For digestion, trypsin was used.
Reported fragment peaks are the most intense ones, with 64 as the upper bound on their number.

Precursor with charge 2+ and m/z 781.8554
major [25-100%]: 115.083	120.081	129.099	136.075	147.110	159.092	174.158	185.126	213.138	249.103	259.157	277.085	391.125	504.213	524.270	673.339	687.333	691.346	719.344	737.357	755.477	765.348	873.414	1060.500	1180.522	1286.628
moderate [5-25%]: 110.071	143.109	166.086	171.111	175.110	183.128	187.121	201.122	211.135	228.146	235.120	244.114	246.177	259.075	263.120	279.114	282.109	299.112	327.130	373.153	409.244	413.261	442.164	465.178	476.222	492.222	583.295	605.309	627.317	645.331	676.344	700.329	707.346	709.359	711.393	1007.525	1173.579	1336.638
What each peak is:
  147.110 y(1) +K
  246.177 y(2) +V
  409.244 y(3) +Y
  524.270 y(4) +D
  687.333 y(5) +Y
  873.414 y(6) +W
  1286.628 y(9) +NIW
  277.085 b(2) +M[+15.9949]E
  391.125 b(3) +N
  504.213 b(4) +I
  259.075 b(2)-H2O
  327.130 b(3)-CH4SO
  465.178 int. WYD
  136.075 immonium Y
  159.092 immonium W
Ranked matches:
1. M[+15.9949]ENIWWYDYVK (99%)
Molecular formula: C75H99N15O20S
Cleavages seen: 9 of 10
Residues the ladder does not order: M1-E2